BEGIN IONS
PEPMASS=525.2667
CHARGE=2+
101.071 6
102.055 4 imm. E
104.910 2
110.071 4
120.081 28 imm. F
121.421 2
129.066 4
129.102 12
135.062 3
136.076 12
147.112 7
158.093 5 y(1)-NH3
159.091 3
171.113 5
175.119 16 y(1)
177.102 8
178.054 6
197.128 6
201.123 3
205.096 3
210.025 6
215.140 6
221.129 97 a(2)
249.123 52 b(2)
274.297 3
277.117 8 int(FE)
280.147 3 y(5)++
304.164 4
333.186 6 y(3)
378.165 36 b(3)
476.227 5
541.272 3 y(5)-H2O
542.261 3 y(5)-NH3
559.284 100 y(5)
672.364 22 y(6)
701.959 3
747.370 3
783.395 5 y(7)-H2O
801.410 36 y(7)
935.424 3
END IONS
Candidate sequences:
* TFEIPEASR (near certain, 99%)
Calculated monoisotopic mass: 1048.5189 Da
Explained intensity: 78%
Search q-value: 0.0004

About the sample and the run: The digesting enzyme was trypsin. Measurements were performed with Orbitrap Fusion as the instrument. Multiply charged fragments may be listed at their singly charged m/z, since the data were charge-deconvoluted.